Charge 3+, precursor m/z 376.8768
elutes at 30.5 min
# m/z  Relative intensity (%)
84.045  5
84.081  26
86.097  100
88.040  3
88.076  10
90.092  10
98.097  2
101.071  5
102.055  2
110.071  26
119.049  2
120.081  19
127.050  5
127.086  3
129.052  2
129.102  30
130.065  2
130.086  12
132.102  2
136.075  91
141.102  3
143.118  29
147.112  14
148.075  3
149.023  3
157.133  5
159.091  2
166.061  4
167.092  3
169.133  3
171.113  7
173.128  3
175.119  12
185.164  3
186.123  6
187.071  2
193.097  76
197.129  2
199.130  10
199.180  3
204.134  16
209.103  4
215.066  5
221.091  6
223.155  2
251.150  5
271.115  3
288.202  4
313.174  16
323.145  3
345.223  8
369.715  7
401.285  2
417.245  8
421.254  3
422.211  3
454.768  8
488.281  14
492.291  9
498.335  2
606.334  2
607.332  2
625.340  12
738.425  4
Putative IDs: {"GYGIIHAGGVGK": "very strong, 99%"}
Mods: none
Theoretical neutral mass: 1127.6087 Da
Mass error: -0.2 ppm
Bond coverage: 7 of 11
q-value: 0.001
Precursor neutral mass: 1127.609 Da
Residues whose order the peaks leave open: G1-Y2, G3-I4, G8-V10
Fragment matches: 84.08 immonium K-NH3; 86.10 immonium L/I; 110.07 immonium H; 129.10 y1-H2O; 130.09 y1-NH3; 136.08 immonium Y; 143.12 internal-GI-CO; 147.11 y1; 171.11 internal-GI; 186.12 y2-H2O; 193.10 a2; 204.13 y2; 209.10 internal-HA; 221.09 b2; 223.16 internal-IH-CO; 251.15 internal-IH; 313.17 y7++; 323.15 internal-HAGG; 369.72 y8++; 417.25 y5; 421.25 internal-GIIH; 454.77 y10++; 488.28 y6; 625.34 y7; 738.43 y8

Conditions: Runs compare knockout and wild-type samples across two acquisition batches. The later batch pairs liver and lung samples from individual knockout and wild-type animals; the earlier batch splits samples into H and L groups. Sample conditions: material: liver. The enzyme used for digestion was trypsin. Dissociation method: HCD.